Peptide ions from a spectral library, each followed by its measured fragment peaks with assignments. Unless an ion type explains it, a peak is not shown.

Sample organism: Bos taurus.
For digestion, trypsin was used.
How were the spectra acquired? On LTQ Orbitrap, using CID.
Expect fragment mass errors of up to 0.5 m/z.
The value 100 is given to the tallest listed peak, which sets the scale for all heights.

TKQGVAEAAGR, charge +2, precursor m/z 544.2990
230.24 20 b_2
285.18 7 y_3-H2O
340.21 11 b_3-H2O
358.27 7 b_3
374.33 11 y_4
493.92 19 y_10^2
503.42 23 y_5
574.37 34 y_6
575.29 14 y_6 iso1
730.51 100 y_8
731.49 7 y_8 iso1
858.63 82 y_9
859.52 18 y_9 iso1
How sure: 99%

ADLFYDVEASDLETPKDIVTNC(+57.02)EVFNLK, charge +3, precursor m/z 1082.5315
839.01 38 y_14^2
889.66 54 y_15^2
954.13 13 y_16^2
955.47 10 b_17^2
1003.22 9 b_18-H2O^2
1010.55 13 y_17^2
1023.38 11 y_8
1024.38 17 b_9
1111.62 19 b_10 or y_19^2
1124.82 31 y_9
1147.30 40 y_20^2
1211.75 67 y_21^2
1223.46 13 y_10
1261.31 43 y_22^2
1318.83 74 y_23^2
1339.58 8 b_12
1400.31 100 y_24^2
1436.84 9 b_25^2
1468.89 15 b_13
1473.99 23 y_25^2
1493.73 28 b_26^2
1550.62 14 b_27^2
1569.77 25 b_14
How sure: 99%